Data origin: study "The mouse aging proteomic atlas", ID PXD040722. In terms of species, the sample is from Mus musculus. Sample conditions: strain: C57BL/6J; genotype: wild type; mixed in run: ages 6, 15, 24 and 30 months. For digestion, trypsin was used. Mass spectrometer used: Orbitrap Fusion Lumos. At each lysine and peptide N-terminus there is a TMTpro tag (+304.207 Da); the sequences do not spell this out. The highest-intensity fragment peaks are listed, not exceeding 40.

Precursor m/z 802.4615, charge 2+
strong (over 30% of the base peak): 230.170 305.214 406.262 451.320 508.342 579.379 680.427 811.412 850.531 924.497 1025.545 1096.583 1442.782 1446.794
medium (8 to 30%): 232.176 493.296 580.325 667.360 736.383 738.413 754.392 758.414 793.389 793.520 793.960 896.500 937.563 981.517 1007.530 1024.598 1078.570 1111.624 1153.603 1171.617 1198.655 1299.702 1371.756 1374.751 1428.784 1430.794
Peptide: TSSSSGLTAGK
Match probability: 99%
Modified residues: only the fixed ones | Calculated monoisotopic mass: 1602.9074 Da | Mass error: +0.7 ppm | Backbone bonds with an ion: 10 of 10 | Protein's organism: Mus musculus | Measured neutral mass: 1602.908 Da | Residues whose order the peaks leave open: none
Interpreted peaks: 305.214 = whole tag | 406.262 = b1 | 451.320 = y1 | 493.296 = b2 | 508.342 = y2 | 579.379 = y3 | 580.325 = b3 | 667.360 = b4 | 680.427 = y4 | 736.383 = b5-18 | 754.392 = b5 | 811.412 = b6 | 850.531 = y6 | 896.500 = a7 | 924.497 = b7 | 937.563 = y7 | 1007.530 = b8-18 | 1024.598 = y8 | 1025.545 = b8 | 1078.570 = b9-18 | 1096.583 = b9 | 1111.624 = y9 | 1153.603 = b10 | 1198.655 = y10